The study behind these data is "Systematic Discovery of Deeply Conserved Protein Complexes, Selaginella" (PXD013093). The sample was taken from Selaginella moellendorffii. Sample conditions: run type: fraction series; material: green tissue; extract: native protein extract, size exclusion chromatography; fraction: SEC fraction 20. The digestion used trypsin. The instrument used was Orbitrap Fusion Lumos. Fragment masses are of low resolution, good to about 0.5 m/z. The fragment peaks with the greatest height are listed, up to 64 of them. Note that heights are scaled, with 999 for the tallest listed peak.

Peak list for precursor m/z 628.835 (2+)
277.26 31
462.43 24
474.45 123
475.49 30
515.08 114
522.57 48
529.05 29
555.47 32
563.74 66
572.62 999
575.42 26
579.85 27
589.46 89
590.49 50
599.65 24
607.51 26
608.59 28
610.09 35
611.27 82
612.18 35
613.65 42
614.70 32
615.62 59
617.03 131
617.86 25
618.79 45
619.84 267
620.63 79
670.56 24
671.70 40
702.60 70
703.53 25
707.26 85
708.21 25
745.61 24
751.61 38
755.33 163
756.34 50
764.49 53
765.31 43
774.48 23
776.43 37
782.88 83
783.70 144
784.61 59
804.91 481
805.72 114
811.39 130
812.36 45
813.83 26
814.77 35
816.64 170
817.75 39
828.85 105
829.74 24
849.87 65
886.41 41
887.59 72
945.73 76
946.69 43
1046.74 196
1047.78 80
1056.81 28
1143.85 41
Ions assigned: 474.45: y3 +WIR, 589.46: y4 +D, 702.60: y5 +I, 816.64: y6 +N, 945.73: y7 +E, 1046.74: y8 +T, 1143.85: y9 +P, 572.62: y9^2, 555.47: b5, 783.70: b7 +ID, 515.08: y8-18^2, 619.84: precursor-18^2, 475.49: y3 isotope, 703.53: y5 isotope, 784.61: b7 isotope, 817.75: y6 isotope, 946.69: y7 isotope, 1047.78: y8 isotope
Shortlist:
1. IPTENIDWIR (0.99)
Elemental formula: C57H89N15O17
Observed mass: 1255.655 Da
Stretches of unproven order: W8-R10